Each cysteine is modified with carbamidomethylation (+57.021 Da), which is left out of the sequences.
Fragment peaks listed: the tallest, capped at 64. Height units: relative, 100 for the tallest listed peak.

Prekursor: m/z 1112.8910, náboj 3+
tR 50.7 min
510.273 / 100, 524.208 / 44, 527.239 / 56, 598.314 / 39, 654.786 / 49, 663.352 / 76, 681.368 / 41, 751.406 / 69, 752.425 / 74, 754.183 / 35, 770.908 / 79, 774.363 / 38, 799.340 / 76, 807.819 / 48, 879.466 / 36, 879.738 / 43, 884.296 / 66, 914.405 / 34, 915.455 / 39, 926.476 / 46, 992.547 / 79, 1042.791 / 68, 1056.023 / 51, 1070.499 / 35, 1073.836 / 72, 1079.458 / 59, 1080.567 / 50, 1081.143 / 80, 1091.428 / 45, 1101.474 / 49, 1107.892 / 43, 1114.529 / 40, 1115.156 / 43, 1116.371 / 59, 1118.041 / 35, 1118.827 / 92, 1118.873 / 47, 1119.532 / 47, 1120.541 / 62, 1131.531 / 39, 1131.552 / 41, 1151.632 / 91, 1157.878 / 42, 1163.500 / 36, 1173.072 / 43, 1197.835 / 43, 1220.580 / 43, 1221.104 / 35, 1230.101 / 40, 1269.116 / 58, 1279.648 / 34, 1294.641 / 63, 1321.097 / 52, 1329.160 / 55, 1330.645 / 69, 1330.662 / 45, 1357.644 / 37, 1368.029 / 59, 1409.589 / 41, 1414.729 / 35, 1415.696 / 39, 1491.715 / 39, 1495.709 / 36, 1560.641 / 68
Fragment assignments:
ion	m/z
y4	510.273
y7 +AGI	751.406
y8 +Q	879.466
y9 +I	992.547
y12 +EAS	1279.648
y20^2	1056.023
y21^2 +E	1120.541
b12^2	663.352
b22^2	1173.072
b25^2 +IQA	1329.160
b26^2 +G	1357.644
b28^2 +IY	1495.709
y15-NH3	1491.715
b10-NH3	1080.567
b23-H2O^2	1220.580
b23-NH3^2	1221.104
Leading candidate: KVEGQLGCKPEVTIECTGAEASIQAGIYATR
Posterior probability: 90%
Other possibilities: none found
Mods: only the fixed ones
Precursor error: +0.7 ppm
Bonds covered: 11 of 30
From protein: Sorbitol dehydrogenase (SORD, Q00796)
Position in protein: 235-265
Species: Homo sapiens
Neutral mass: 3335.651 Da
Order not shown by the fragments: K1-P10, T13-A19, E20-S22, A29-R31

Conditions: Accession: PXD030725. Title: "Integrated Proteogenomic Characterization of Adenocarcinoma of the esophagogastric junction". The analysed material came from Homo sapiens. Conditions of this sample: material: esophagogastric junction tissue. Protein cleavage by trypsin. The instrument was autoflex.